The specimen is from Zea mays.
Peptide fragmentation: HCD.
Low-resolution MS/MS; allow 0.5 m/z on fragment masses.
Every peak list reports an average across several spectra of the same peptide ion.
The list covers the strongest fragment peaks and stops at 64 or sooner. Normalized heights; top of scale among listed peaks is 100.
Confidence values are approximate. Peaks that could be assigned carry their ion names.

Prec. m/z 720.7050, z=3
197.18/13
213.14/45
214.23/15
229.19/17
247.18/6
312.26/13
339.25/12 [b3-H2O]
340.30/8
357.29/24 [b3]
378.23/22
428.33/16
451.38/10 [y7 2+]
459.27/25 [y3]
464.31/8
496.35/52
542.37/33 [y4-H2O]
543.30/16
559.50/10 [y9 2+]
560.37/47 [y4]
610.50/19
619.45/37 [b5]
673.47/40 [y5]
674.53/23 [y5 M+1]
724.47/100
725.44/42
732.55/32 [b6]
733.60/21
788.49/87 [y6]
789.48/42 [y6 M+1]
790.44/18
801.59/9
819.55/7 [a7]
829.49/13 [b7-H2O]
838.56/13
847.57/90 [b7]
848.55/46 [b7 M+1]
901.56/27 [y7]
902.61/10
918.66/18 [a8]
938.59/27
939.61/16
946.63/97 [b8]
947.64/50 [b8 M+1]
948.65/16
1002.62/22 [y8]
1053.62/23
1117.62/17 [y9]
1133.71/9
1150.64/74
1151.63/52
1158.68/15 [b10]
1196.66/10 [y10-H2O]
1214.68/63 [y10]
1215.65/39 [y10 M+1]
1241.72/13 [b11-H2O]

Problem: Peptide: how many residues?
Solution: Number of residues: 18.

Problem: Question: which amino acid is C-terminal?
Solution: Residue: arginine (R).

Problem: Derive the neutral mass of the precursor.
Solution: A neutral mass of 2159.093 Da follows from (m/z − 1.00728) × 3.

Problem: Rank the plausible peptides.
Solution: KLDVYIDVPDTIDITHM(+15.99)R
Est. probability: 0.99

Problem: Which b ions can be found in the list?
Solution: b3, b5, b6, b7, b8 and b10.

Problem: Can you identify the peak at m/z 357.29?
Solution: That peak, m/z 357.29, is b3: the first 3 residues (KLD), charge 1+.

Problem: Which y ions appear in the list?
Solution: y3, y4, y5, y6, y7, y8, y9 and y10.